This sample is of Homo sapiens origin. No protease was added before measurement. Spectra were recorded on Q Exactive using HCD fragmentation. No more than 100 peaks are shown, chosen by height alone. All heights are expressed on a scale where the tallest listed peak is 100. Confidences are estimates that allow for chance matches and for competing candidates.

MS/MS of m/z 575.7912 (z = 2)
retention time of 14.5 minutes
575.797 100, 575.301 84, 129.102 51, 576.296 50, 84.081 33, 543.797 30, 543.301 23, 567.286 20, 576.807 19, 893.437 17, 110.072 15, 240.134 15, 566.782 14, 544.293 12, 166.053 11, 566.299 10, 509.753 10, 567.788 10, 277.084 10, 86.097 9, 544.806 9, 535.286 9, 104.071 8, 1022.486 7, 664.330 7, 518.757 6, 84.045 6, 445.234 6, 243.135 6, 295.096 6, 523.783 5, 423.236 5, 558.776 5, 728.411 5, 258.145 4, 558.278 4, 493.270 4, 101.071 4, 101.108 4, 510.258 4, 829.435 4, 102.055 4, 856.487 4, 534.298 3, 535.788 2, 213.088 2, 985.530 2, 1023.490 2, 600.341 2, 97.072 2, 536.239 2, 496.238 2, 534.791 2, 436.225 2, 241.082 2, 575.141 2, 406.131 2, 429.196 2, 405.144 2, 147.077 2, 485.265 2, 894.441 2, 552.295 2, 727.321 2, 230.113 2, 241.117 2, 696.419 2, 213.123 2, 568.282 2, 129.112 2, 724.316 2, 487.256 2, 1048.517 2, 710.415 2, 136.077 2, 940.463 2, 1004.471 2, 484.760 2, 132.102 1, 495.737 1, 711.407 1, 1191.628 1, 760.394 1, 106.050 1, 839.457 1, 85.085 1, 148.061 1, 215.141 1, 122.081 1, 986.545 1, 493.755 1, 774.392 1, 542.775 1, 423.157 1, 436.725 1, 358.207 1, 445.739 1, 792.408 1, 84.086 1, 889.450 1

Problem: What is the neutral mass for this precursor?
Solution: 1149.568 Da. Working: subtract the proton mass 1.00728 from the m/z, then multiply by 2.

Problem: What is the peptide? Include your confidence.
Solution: KETQKLQEM(ox), 99%

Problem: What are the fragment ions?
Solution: 166.05 (y1 +M(ox)), 295.10 (y2 +E), 423.16 (y3 +Q), 536.24 (y4 +L), 664.33 (y5 +K), 893.44 (y7 +TQ), 1022.49 (y8 +E), 258.15 (b2 +KE), 487.26 (b4 +TQ), 856.49 (b7 +KLQ), 985.53 (b8 +E), 493.27 (b8++), 277.08 (y2-H2O), 405.14 (y3-H2O), 406.13 (y3-NH3), 774.39 (y6-H2O), 1004.47 (y8-H2O), 240.13 (b2-H2O), 241.12 (b2-NH3), 710.42 (b6-H2O), 711.41 (b6-NH3), 839.46 (b7-NH3), 484.76 (b8-NH3++), 101.11 (a1), 543.80 (prec-CH4SO++), 566.78 (prec-H2O++), 567.29 (prec-NH3++), 575.80 (prec++), 358.21 (int. TQK), 84.05 (Imm-E-H2O), 84.08 (Imm-K-NH3), 86.10 (Imm-L/I), 101.07 (Imm-Q), 102.06 (Imm-E), 85.09 (Imm-K-NH3 isotope), 485.27 (b8-NH3++ isotope), 567.79 (prec-NH3++ isotope), 576.30 (prec++ isotope), 894.44 (y7 isotope), 1023.49 (y8 isotope)